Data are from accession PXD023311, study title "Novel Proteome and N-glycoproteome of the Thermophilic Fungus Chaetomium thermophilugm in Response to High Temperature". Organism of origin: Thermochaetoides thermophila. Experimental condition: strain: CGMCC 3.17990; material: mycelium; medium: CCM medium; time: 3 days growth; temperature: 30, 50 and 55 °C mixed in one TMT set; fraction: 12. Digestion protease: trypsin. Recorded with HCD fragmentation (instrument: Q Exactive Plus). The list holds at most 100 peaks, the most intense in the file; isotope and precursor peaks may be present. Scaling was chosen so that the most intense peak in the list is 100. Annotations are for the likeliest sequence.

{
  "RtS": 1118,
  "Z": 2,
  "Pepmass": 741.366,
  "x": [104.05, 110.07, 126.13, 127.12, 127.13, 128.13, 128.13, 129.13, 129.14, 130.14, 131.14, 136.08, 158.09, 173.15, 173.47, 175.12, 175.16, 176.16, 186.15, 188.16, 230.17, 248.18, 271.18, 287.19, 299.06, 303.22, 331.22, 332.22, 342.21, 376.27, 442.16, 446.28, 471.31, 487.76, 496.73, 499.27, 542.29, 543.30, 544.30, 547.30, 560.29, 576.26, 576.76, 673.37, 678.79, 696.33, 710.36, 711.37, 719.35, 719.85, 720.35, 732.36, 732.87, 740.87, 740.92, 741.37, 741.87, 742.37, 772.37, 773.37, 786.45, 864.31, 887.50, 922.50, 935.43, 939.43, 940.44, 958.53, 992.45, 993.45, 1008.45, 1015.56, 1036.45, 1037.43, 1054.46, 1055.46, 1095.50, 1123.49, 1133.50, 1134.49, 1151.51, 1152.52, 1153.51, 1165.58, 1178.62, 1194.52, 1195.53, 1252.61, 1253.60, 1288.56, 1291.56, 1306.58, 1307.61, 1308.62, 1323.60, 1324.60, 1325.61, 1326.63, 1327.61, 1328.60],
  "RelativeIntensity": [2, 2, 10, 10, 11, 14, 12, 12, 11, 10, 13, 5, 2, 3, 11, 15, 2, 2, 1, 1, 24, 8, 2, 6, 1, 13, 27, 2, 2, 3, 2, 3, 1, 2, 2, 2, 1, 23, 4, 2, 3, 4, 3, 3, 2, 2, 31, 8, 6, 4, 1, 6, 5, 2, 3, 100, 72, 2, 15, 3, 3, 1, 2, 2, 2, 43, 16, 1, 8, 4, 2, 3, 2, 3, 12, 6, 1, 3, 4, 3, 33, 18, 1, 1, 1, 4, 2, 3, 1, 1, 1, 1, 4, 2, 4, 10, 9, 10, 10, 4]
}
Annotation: 175.12 [y1 +R], 547.30 [y5], 710.36 [y6 +Y], 939.43 [y9 +GGD], 1054.46 [y10 +N[Deamidated]], 1151.51 [y11 +P], 576.26 [y11^2], 331.22 [b1 +[TMT6plex]-T], 543.30 [b3 +PN[Deamidated]], 772.37 [b6 +GGD], 935.43 [b7 +Y], 992.45 [b8 +G], 1123.49 [b9 +M], 1194.52 [b10 +A], 1307.61 [b11 +L], 158.09 [y1-NH3], 271.18 [y2-NH3], 342.21 [y3-NH3], 1036.45 [y10-H2O], 1037.43 [y10-NH3], 1133.50 [y11-H2O], 303.22 [a1], 1095.50 [a9], 732.36 [precursor-H2O^2], 741.37 [precursor^2], 442.16 [int PN[Deamidated]GGD], 104.05 [immonium M], 136.08 [immonium Y], 230.17 [cleaved tag], 126.13 [reporter ion], 127.12 [reporter ion], 127.13 [reporter ion], 128.13 [reporter ion], 128.13 [reporter ion], 129.13 [reporter ion], 129.14 [reporter ion], 130.14 [reporter ion], 131.14 [reporter ion], 332.22 [b1 M+1], 544.30 [b3 M+1], 576.76 [y11^2 M+1], 711.37 [y6 M+1], 741.87 [precursor^2 M+1], 742.37 [precursor^2 M+2], 773.37 [b6 M+1], 940.44 [y9 M+1], 993.45 [b8 M+1], 1055.46 [y10 M+1], 1134.49 [y11-H2O M+1], 1152.52 [y11 M+1], 1153.51 [y11 M+2], 1195.53 [b10 M+1], 1308.62 [b11 M+1]
Likeliest peptide: [TMT6plex]-TPN[Deamidated]GGDYGMALR
ID confidence: 99%
PTMs: a TMT 6/10/11-plex tag on the N-terminus and deamidation on N3; Formula: C60[13C]4H101N16[15N]O21S; Explained intensity: 81%; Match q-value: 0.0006; Measured neutral mass: 1480.717 Da